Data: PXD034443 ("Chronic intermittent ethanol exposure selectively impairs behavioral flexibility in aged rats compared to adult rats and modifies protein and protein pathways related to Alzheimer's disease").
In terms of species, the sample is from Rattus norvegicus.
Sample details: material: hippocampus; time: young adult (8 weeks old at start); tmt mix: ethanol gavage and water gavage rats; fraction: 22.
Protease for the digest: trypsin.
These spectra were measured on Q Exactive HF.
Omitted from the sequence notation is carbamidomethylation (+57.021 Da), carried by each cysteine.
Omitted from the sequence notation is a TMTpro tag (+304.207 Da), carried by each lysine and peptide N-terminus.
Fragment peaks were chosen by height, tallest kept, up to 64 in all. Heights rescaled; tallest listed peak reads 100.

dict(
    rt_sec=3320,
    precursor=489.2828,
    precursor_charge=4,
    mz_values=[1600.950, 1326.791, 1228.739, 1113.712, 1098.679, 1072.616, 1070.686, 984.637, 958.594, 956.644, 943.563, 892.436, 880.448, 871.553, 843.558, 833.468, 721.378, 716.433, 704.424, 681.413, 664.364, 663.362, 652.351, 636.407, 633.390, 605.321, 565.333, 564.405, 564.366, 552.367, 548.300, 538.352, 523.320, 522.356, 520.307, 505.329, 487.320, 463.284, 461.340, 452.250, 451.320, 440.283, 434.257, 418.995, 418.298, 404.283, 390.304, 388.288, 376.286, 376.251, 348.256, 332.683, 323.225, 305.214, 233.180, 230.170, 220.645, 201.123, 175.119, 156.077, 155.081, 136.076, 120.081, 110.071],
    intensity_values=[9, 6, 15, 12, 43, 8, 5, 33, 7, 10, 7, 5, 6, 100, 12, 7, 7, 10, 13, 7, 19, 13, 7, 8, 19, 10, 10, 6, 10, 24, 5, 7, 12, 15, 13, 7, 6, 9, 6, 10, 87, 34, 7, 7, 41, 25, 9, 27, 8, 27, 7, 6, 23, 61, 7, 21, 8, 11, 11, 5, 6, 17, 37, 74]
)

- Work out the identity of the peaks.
  y1 +K 451.320, y2 +A 522.356, b1 +L 418.298, b2 +S 505.329, b3 +Q 633.390, b4 +A 704.424, b5 +E 833.468, b2-H2O 487.320, a1 390.304, tag ion 305.214

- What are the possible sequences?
  LSQAEEATVAQAK
ID confidence: 0.99

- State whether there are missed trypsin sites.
  It has none.

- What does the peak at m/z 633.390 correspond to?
  The ion observed at m/z 633.390 is b3. It represents the first 3 residues (LSQ), charge 1+.

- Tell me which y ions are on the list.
  y1 and y2.

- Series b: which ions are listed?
  b1, b2, b3, b4 and b5.